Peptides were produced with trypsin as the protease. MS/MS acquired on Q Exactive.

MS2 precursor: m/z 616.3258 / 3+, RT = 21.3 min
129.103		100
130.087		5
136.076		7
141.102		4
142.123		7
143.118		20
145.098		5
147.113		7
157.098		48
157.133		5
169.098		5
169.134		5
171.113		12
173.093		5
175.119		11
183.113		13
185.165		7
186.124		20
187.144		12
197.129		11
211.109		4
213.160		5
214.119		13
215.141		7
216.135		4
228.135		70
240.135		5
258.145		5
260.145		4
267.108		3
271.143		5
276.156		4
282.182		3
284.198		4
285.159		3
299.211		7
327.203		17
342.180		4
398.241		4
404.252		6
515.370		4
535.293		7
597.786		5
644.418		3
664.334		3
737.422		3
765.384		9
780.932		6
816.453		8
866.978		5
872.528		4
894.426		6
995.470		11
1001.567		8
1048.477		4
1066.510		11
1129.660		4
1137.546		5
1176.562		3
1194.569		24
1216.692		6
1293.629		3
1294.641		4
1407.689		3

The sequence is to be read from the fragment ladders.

Precursor at m/z 616.3258 and 3+, hence neutral mass 1845.956 Da.

Here is the y series, read from the C-terminus and starting from water plus a proton (19.018):
y1 147.113: +128.095 = K
y2 276.156: +129.043 = E
y3 404.252: +128.096 = K
y4 535.293: +131.041 = M
y5 664.334: +129.041 = E
y6 765.384: +101.050 = T
y7 894.426: +129.042 = E
y8 995.470: +101.044 = T
y9 1066.510: +71.040 = A
y10 1137.546: +71.036 = A
y11 1194.569: +57.023 = G
y12 1293.629: +99.060 = V
y13 1407.689: +114.060 = N
Taking the last y ion from MH+ leaves 439.27 = a gap of unknown composition

Beginning at a proton (1.007), read the b ions from the N-terminus:
b? 157.098: +156.091 = a gap consistent with R, or G + V
b? 228.135: +71.037 = A
b? 327.203: +99.068 = V

Across the two ladders, b 327.203 to the complement of y 1407.689: 113.08 = L/I

Together the steps give [156.091 Da]AVLNVGAATETEMKEK, with each open stretch written as its mass. Mass does not tell L from I, so L stands for either.

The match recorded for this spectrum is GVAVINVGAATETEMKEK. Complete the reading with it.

156.091: GV, 156.090 by calculation
The peptide's calculated mass is 1845.951 Da.

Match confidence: firm, 99%
Fragment ions:
147.113	y1+
276.156	y2+
404.252	y3+
535.293	y4+
664.334	y5+
765.384	y6+
894.426	y7+
995.470	y8+
1066.510	y9+
1137.546	y10+
1194.569	y11+
597.786	y11++
1293.629	y12+
1407.689	y13+
157.098	b2+
228.135	b3+
327.203	b4+
130.087	y1-NH3+
258.145	y2-H2O+
1176.562	y11-H2O+
129.103	a2+
299.211	a4+
143.118	VA-CO internal
145.098	AT-CO internal
171.113	VA internal
173.093	AT internal
185.165	VI-CO internal
186.124	NV-CO internal
213.160	VI internal
214.119	NV internal
260.145	MK internal
271.143	NVG internal
284.198	AVI internal
342.180	NVGA internal
398.241	AVIN internal
1294.641	y12+ iso1